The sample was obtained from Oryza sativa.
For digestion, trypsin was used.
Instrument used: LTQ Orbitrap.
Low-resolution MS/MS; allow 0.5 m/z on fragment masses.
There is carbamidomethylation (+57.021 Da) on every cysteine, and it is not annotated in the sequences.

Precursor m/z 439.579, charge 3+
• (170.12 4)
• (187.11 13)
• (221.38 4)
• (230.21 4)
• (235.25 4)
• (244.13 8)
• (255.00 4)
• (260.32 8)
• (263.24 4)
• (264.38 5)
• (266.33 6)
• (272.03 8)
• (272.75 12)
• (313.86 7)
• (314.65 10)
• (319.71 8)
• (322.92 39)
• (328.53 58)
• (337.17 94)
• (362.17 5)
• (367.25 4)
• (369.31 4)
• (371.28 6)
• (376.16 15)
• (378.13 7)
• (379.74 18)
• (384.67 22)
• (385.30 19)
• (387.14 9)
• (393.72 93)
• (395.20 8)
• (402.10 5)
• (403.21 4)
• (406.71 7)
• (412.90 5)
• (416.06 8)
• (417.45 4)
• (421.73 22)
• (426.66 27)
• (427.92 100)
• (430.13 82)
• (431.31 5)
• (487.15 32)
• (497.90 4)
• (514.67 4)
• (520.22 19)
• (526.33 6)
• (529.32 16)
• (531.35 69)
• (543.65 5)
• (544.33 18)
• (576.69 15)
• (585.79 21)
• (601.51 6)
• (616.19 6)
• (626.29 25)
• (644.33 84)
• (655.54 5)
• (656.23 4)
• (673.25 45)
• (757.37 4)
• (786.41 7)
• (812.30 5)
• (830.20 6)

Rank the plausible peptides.
1. DRSQGELTGILK	almost certain

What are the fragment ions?
187.11 is y3(2+), 244.13 is a2 or b4(2+), 260.32 is y2, 272.03 is b2, 272.75 is b5(2+), 322.92 is y6(2+), 337.17 is b6(2+), 384.67 is b7-H2O(2+), 387.14 is y7(2+), 393.72 is b7(2+), 430.13 is y4, 431.31 is y4 iso1, 487.15 is b4, 520.22 is b10-H2O(2+), 529.32 is b10(2+), 531.35 is y5, 544.33 is b5, 576.69 is b11-H2O(2+), 585.79 is b11(2+), 601.51 is y11(2+), 644.33 is y6, 673.25 is b6, 786.41 is b7

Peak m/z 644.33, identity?
That's y6 at m/z 644.33, in other words the last 6 residues (LTGILK), charge 1+.

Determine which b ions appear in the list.
b2, b4, b5, b6, b7, b10 and b11.